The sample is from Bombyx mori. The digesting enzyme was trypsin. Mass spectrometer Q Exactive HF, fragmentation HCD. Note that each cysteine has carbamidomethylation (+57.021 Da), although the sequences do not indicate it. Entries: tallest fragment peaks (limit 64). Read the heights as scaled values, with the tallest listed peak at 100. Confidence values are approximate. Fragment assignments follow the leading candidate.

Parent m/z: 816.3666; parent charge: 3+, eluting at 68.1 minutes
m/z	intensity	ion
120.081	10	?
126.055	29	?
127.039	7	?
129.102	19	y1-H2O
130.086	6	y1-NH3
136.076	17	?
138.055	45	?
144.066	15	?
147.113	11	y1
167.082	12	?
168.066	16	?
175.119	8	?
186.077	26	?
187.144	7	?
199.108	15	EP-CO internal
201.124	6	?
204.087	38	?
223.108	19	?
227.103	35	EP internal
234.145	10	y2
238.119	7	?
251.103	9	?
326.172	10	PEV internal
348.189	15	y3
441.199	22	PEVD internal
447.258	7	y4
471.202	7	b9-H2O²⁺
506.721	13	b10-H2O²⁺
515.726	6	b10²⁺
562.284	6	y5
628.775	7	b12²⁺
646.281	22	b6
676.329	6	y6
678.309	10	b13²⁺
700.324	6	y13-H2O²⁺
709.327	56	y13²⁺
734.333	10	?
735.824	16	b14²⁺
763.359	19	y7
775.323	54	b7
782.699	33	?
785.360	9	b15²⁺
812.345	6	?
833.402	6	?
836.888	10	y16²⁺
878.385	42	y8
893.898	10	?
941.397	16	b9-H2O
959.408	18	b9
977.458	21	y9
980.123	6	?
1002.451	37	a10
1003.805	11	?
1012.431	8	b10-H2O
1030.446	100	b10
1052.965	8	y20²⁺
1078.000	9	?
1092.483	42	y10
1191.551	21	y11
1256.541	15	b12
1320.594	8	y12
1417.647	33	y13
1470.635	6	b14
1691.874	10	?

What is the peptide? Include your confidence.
{"REGSTDEPSAPEVDVDSNDVNSK": "99%"}

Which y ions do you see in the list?
y1, y2, y3, y4, y5, y6, y7, y8, y9, y10, y11, y12, y13, y16 and y20.